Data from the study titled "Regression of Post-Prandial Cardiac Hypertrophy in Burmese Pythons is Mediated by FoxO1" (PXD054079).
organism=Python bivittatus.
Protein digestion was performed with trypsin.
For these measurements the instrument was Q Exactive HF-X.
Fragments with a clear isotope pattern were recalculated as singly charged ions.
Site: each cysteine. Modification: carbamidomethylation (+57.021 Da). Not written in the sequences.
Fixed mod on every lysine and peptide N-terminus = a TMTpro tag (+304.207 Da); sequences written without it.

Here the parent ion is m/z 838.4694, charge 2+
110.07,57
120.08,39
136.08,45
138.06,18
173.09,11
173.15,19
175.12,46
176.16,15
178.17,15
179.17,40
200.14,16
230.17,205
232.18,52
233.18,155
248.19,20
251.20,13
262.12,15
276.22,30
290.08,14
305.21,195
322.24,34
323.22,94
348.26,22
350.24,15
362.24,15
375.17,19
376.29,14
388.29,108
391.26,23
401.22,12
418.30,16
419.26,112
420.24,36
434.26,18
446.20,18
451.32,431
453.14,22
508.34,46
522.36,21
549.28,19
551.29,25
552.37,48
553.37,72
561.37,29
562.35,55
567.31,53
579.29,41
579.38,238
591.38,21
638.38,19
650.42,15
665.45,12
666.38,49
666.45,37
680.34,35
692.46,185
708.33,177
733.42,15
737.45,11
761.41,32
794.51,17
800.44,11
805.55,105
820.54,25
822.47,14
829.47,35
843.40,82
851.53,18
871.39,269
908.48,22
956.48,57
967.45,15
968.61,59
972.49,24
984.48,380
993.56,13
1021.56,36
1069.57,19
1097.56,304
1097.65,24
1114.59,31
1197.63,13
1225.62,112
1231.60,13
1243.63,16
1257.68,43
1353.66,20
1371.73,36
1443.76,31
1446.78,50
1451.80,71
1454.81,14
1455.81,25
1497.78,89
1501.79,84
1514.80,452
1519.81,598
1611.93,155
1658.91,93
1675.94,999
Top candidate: NCEYLIQK
Assignment confidence: 0.99
Formula: C62[13C]14H124N14[15N]4O21S
Theoretical neutral mass: 1674.9260 Da
Mass error: -1.1 ppm
Matched intensity: 53%
Bonds covered: 7 of 7
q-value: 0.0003
From protein: coagulation factor Xa (LOC107326851, A0A9F3QVI3)
Protein positions: 120-127
Species: Python bivittatus
Neutral mass: 1674.924 Da
Order taken from the database: none
Identified fragments: 451.32 y1, 579.38 y2, 692.46 y3, 805.55 y4, 968.61 y5, 1097.65 y6, 1257.68 y7, 419.26 b1, 579.29 b2, 708.33 b3, 871.39 b4, 984.48 b5, 1097.56 b6, 1225.62 b7, 561.37 y2-H2O, 562.35 y2-NH3, 967.45 b5-NH3, 391.26 a1, 551.29 a2, 680.34 a3, 843.40 a4, 956.48 a5, 1069.57 a6, 1197.63 a7, 829.47 precursor-H2O(2+), 1675.94 precursor, 453.14 int CEY, 136.08 immonium Y, 305.21 tag ion